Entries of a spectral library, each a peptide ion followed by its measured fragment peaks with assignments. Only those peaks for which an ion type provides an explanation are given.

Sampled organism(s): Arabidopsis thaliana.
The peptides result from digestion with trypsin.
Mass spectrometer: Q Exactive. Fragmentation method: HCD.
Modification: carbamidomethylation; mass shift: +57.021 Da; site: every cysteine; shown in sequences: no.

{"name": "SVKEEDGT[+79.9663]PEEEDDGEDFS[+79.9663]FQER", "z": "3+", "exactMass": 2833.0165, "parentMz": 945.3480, "ions": [[199.108, 8, "internal PE-CO"], [227.103, 15, "internal PE"], [302.098, 9, "internal EDG"], [304.162, 25, "y2"], [315.202, 8, "b3"], [356.147, 8, "internal PEE"], [432.220, 35, "y3"], [444.245, 12, "b4"], [455.706, 15, "y7-H3PO4²⁺"], [485.188, 11, "internal PEEE"], [502.216, 6, "internal KEED"], [504.697, 6, "y7²⁺"], [527.738, 9, "b10-H3PO4²⁺"], [555.278, 7, "b5-H2O"], [573.288, 29, "b5"], [579.289, 31, "y4"], [592.258, 9, "b11-H3PO4²⁺"], [592.762, 9, "b11-H3PO4²⁺+i"], [600.215, 14, "internal PEEED"], [641.249, 9, "b11²⁺"], [648.311, 29, "y5-H3PO4"], [656.783, 8, "b12-H3PO4²⁺"], [688.315, 26, "b6"], [714.292, 10, "b13-H3PO4²⁺"], [715.241, 7, "internal PEEEDD"], [727.318, 6, "b7-H2O"], [745.332, 10, "b7"], [746.284, 50, "y5"], [763.296, 11, "b13²⁺"], [771.811, 12, "b14-H3PO4²⁺"], [795.381, 53, "y6-H3PO4"], [800.314, 10, "b15-H3PO4²⁺"], [820.793, 13, "b14²⁺"], [828.374, 100, "b8-H3PO4"], [841.799, 7, "y13²⁺"], [864.842, 20, "b16-H3PO4²⁺"], [893.359, 24, "y6"], [905.859, 34, "y15-H3PO4²⁺"], [910.405, 64, "y7-H3PO4"], [912.687, 46, "precursor-H3PO4³⁺"], [922.359, 9, "b17-H3PO4²⁺"], [926.349, 13, "b8"], [939.357, 13, "precursor-H2O³⁺"], [954.841, 41, "y15²⁺"], [971.342, 10, "b17²⁺"], [995.887, 8, "b18-H3PO4²⁺"], [1008.380, 61, "y7"], [1024.876, 9, "y17-H3PO4²⁺"], [1039.447, 11, "y8-H3PO4"], [1054.468, 20, "b10-H3PO4"], [1096.470, 38, "y9-H3PO4"], [1137.427, 9, "y8"], [1152.452, 19, "b10"], [1183.514, 10, "b11-H3PO4"], [1184.516, 11, "b11-H3PO4+i"], [1194.445, 41, "y9"], [1211.499, 18, "y10-H3PO4"], [1281.486, 19, "b11"], [1309.488, 14, "y10"], [1312.560, 9, "b12-H3PO4"], [1326.517, 20, "y11-H3PO4"], [1410.529, 11, "b12"], [1424.495, 24, "y11"], [1455.565, 13, "y12-H3PO4"], [1525.562, 10, "b13"], [1553.552, 7, "y12"], [1554.552, 10, "y12+i"], [1640.594, 7, "b14"]]}
Certainty: 99%